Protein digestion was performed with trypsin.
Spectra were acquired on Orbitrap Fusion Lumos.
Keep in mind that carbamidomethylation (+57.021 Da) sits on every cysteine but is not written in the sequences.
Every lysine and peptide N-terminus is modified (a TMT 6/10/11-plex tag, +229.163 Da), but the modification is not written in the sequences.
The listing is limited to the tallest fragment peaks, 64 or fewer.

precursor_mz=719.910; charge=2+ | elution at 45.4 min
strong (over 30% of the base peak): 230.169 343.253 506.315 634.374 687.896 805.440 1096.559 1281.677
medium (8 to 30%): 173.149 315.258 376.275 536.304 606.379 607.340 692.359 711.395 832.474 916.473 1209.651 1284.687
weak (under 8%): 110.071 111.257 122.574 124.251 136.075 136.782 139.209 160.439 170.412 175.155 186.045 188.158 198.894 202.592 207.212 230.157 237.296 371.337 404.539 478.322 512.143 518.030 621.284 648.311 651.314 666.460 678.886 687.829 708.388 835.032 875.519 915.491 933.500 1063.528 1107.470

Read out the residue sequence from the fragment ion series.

Precursor at m/z 719.910 and 2+, hence neutral mass 1437.805 Da.

y ions read from the C-terminal end; the starting point is water plus a proton (19.018):
y1 376.275: +357.257 = K(+229.16)
y2 536.304: +160.029 = C(+57.02)
y3 607.340: +71.036 = A
y4 708.388: +101.048 = T
y5 805.440: +97.052 = P
y6 933.500: +128.060 = Q
y7 1096.559: +163.059 = Y
How far from the last y ion to MH+? 342.25 = L/I with the terminal +229.16

b series read N-terminus first; origin at a proton (1.007):
b1 343.253: +342.246 = L/I with the terminal +229.16
b2 506.315: +163.062 = Y
b3 634.374: +128.059 = Q
b5 832.474: +198.100 = perhaps P + T (order unknown)
From the last b ion to the whole peptide (MH+ - H2O): 588.33 = residues left unassigned

The matching sequence is IYQPTACK, which has a calculated mass of 1437.806 Da. The steps do not tell L from I, so the letters chosen there are not shown by the ladders.

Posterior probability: 99%
Explained peaks:
* 136.075 = immonium Y
* 230.169 = intact tag
* 315.258 = a1
* 343.253 = b1
* 376.275 = y1
* 478.322 = a2
* 506.315 = b2
* 536.304 = y2
* 606.379 = a3
* 607.340 = y3
* 634.374 = b3
* 708.388 = y4
* 711.395 = parent-17^2
* 805.440 = y5
* 832.474 = b5
* 915.491 = y6-18
* 916.473 = y6-17
* 933.500 = y6
* 1096.559 = y7